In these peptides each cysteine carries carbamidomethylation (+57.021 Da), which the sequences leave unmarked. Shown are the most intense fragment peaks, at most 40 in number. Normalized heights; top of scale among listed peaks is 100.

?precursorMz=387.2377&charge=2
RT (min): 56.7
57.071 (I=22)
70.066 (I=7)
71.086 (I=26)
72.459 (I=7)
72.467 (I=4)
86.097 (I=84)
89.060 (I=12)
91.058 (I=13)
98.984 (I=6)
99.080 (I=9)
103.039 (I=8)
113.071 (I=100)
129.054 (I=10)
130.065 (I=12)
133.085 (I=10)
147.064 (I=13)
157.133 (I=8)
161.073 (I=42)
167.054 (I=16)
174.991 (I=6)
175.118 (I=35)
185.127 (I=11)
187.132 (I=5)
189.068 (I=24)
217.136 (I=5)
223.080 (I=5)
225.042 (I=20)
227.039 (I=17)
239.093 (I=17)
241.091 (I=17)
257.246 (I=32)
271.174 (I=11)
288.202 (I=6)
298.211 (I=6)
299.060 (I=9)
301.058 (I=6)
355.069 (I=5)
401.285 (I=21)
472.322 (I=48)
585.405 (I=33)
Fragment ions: imm. L/I = 86.097; internal LA-28 = 157.133; a2 = 161.073; y1 = 175.118; internal LA = 185.127; b2 = 189.068; y2-17 = 271.174; y2 = 288.202; internal LAL = 298.211; y3 = 401.285; y4 = 472.322; y5 = 585.405
Candidates, best first:
- GMLALIR (0.75)
- GMLALLR (0.25)
These differ only by I and L, which have the same mass.
Precursor neutral mass: 772.461 Da

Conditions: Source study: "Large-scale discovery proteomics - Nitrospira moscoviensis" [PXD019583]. Sample source (organism): Nitrospira moscoviensis. Sample details: run type: fraction series; strain: M-1; genome: NZ_CP011801.1; material: cells; medium: NOB mineral salts medium with nitrite; setting: membrane bioreactor, steady state; extract: soluble protein fraction, high pH reversed-phase fractionated; fraction: high pH fraction 7. The proteins were cleaved with trypsin. MS used: Q Exactive.